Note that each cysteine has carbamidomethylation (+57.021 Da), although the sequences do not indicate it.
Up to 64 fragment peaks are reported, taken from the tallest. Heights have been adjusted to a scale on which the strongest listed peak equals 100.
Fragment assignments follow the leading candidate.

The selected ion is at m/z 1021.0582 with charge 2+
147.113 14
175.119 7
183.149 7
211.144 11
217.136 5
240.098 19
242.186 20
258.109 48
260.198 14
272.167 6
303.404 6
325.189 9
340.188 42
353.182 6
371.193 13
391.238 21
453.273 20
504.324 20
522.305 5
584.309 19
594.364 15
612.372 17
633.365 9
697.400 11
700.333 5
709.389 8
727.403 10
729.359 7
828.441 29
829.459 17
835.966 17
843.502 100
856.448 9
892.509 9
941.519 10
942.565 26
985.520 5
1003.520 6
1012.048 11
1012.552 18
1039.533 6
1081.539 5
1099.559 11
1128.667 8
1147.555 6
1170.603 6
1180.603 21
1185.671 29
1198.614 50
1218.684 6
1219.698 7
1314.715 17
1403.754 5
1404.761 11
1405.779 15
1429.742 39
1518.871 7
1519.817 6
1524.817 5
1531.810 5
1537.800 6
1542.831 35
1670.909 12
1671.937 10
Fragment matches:
y1	147.113
y2	260.198
y3	391.238
y4	504.324
y5	633.365
y7	843.502
y8	942.565
y10	1185.671
y11	1314.715
y12	1429.742
y13	1542.831
y14	1670.909
y14(2+)	835.966
y15(2+)	892.509
b2	258.109
b3	371.193
b5	612.372
b6	727.403
b7	856.448
b10	1198.614
b13	1537.800
y2-H2O	242.186
y13-H2O	1524.817
b2-H2O	240.098
b3-H2O	353.182
b5-H2O	594.364
b6-H2O	709.389
b9-H2O	1081.539
b10-H2O	1180.603
prec-H2O(2+)	1012.048
prec-NH3(2+)	1012.552
int. PL-CO	183.149
int. PL	211.144
int. PLE	340.188
int. PLEI	453.273
int. PLEIM	584.309
int. PLEIMI	697.400
Candidate sequences:
- EQIKLDEGWVPLEIMIK (0.99)
Formula: C94H153N21O27S | Mass error: +2.6 ppm | Explained intensity: 77% | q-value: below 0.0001 | Protein match: Lupus La protein (SSB, P05455) | Location: 38-54 | Organism: Homo sapiens | Residues whose order the peaks leave open: E1-Q2, G8-W9, P11-L12

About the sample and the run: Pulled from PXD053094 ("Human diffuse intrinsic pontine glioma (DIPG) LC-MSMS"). Species: Homo sapiens. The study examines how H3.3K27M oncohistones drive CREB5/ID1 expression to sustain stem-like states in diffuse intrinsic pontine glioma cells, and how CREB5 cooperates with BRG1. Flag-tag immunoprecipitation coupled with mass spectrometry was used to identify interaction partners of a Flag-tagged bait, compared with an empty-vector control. Sample conditions: material: anti-Flag immunoprecipitate from whole-cell lysate; extract: Flag affinity pull-down, SDS-PAGE gel bands. The digestion used trypsin. Measured on Q Exactive HF (HCD).